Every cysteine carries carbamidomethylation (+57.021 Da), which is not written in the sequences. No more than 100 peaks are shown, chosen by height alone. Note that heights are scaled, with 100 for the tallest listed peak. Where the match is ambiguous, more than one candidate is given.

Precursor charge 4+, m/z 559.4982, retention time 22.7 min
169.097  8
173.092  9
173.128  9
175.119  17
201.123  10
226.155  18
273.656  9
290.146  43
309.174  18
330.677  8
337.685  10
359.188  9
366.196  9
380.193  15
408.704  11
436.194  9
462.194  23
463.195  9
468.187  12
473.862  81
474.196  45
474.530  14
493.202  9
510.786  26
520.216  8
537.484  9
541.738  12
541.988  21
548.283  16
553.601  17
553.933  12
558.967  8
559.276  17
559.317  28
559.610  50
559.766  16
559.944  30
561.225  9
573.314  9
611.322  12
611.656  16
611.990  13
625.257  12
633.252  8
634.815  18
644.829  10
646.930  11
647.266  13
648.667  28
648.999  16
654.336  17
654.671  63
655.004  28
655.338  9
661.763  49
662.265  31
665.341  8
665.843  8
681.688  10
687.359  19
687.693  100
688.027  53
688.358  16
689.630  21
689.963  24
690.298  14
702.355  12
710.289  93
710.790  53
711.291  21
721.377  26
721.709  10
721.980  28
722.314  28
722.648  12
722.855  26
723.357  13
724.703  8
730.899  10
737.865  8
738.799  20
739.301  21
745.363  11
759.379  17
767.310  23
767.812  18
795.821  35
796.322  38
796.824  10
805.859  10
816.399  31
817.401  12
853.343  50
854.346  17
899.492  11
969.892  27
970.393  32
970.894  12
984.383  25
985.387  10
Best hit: APKPD[-18.0106]GPGGGPGGSHMGGNYGDDR 85%
PTMs: dehydration on D5; Elemental formula: C92H135N31O33S; Explained intensity: 56%
Ion assignments: b_2 169.097; y_1 175.119; PK internal 226.155; y_2 290.146; b_9 2+ 380.193; b_10 2+ 408.704; PGGSH internal 436.194; y_4 462.194; PD[-18.0106]GPGG internal 463.195; y_14 3+ 473.862; y_14 3+ isotope 474.196; y_14 3+ 2nd isotope 474.530; y_23 4+ 541.738; y_23 4+ isotope 541.988; b_6 548.283; y_10 2+ 561.225; y_5 625.257; y_12 2+ 633.252; y_21 3+ 646.930; y_21 3+ isotope 647.266; y_13 2+ 661.763; y_13 2+ isotope 662.265; y_22 3+ 689.630; y_22 3+ isotope 689.963; y_22 3+ 2nd isotope 690.298; b_8 702.355; y_14 2+ 710.289; y_14 2+ isotope 710.790; y_14 2+ 2nd isotope 711.291; y_23 3+ 721.980; y_23 3+ isotope 722.314; y_23 3+ 2nd isotope 722.648; y_15 2+ 738.799; y_6 739.301; b_9 759.379; y_16 2+ 767.310; y_16 2+ isotope 767.812; y_17 2+ 795.821; y_7 796.322; b_19 2+ 805.859; b_10 816.399; b_10 isotope 817.401; y_8 853.343; y_8 isotope 854.346; y_21 2+ 969.892; y_21 2+ isotope 970.393; y_21 2+ 2nd isotope 970.894; y_9 984.383; y_9 isotope 985.387

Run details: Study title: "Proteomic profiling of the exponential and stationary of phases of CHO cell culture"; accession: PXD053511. The sample was sourced from Cricetulus griseus. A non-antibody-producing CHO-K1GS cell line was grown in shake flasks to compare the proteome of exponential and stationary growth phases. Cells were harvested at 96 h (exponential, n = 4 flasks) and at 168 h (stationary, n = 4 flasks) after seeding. Sample details: strain: CHO-K1GS (non-antibody producing); material: cell pellet; medium: CD FortiCHO with 4 mM L-glutamine; treatment: cycloheximide before harvest; dose: 100 µg/ml for 5 min; time: 96 h (exponential phase). The peptides result from digestion with trypsin. Which instrument and fragmentation? Orbitrap Eclipse and HCD.